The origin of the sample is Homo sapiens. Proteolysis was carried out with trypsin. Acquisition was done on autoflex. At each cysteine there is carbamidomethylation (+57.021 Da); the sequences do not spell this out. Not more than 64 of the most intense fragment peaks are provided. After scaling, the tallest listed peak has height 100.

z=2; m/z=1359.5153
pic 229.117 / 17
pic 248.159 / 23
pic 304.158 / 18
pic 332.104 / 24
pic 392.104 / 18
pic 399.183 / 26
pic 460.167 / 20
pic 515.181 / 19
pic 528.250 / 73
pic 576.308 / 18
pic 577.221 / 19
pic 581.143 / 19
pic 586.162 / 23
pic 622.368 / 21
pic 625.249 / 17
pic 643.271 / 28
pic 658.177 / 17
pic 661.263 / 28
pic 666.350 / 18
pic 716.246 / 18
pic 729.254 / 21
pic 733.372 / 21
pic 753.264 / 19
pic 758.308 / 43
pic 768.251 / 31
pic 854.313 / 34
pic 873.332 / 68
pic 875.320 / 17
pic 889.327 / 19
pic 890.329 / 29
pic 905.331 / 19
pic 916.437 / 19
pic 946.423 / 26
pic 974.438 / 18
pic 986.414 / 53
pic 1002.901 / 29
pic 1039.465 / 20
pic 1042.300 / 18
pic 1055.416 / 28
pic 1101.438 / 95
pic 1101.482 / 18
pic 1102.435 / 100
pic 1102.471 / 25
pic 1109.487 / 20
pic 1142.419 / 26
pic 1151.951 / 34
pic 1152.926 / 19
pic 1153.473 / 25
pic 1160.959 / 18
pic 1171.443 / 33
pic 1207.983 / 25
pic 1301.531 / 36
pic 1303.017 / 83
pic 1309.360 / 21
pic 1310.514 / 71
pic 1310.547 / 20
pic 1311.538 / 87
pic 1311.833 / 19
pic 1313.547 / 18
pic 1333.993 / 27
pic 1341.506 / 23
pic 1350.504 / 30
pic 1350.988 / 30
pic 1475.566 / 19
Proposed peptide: STVEEDNDS[Phospho]GGFDALDLDDDSHER (confidence 75%); alternatively S[Phospho]TVEEDNDSGGFDALDLDDDSHER (confidence 10%)
Too few site-determining ions to place the modification firmly.
Protein: Caspase recruitment domain-containing protein 11 (CARD11, Q9BXL7)
Location: 585-608
Protein's organism: Homo sapiens
Measured neutral mass: 2717.016 Da
Marked peaks under the best match: 304.158 (y2); 528.250 (y4); 643.271 (y5); 758.308 (y6); 873.332 (y7); 986.414 (y8); 1101.438 (y9); 661.263 (b6); 890.329 (b8); 1102.435 (y20-98^2+); 1142.419 (y20-18^2+); 399.183 (b4-18); 1310.547 (precursor-98^2+); 1350.504 (precursor-18^2+); 1350.988 (precursor-17^2+)